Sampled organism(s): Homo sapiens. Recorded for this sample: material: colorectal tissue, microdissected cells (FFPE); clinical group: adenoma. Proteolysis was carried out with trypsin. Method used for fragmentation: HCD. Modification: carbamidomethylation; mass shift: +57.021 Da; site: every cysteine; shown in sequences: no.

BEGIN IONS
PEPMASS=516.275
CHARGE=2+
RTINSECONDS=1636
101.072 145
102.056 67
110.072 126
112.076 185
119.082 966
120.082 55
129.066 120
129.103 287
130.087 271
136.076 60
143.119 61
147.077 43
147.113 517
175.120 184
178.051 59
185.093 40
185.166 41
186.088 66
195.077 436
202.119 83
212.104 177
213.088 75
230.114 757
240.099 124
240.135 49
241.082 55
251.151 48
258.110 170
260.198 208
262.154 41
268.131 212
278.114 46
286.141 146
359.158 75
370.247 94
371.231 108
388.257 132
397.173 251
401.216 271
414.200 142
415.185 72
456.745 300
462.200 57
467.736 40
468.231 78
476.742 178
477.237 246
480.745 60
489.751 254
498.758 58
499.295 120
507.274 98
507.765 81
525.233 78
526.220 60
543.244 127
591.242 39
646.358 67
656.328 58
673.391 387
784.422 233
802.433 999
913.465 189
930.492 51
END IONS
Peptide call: TQEREQIK (90%)
Molecular formula: C42H74N14O16 | Calculated mass: 1030.5407 Da | Explained intensity: 33% | Taxon: Homo sapiens | Order taken from the database: T1-Q2, R4-E5
Fragment annotation: 101.072: imm Q | 102.056: imm E | 129.103: y1-H2O | 130.087: y1-NH3 | 147.113: y1 | 202.119: a2 | 212.104: b2-H2O | 213.088: b2-NH3 | 230.114: b2 | 240.099: QE-H2O internal | 258.110: QE internal | 260.198: y2 | 359.158: b3 | 370.247: y3-H2O | 371.231: y3-NH3 | 388.257: y3 | 499.295: y4-H2O | 507.274: precursor-H2O^2 | 507.765: precursor-NH3^2